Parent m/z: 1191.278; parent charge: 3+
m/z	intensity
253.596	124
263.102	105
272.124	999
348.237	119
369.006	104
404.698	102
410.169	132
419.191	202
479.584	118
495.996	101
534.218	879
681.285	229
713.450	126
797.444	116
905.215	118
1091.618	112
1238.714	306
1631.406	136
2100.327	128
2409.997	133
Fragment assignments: 272.124 (b2), 534.218 (b4), 1238.714 (y12), 681.285 (b5), 419.191 (b3), 410.169 (FDF internal), 713.450 (y7), 263.102 (FD internal)
Candidate: (+57.02)-DVFDFIPGSDQLNVISC(+57.02)QGLAPSQGRPGLSLVK - 0.40
Precursor neutral mass: 3570.812 Da

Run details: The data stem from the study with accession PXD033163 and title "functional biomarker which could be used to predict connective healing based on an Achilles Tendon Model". The sample analysed here came from Homo sapiens. Recorded for this sample: material: Achilles tendon biopsy; clinical group: acute Achilles tendon rupture; method: C18 nanoLC, Q Exactive HF, data-dependent HCD. The digestion used trypsin. Fragmentation | HCD.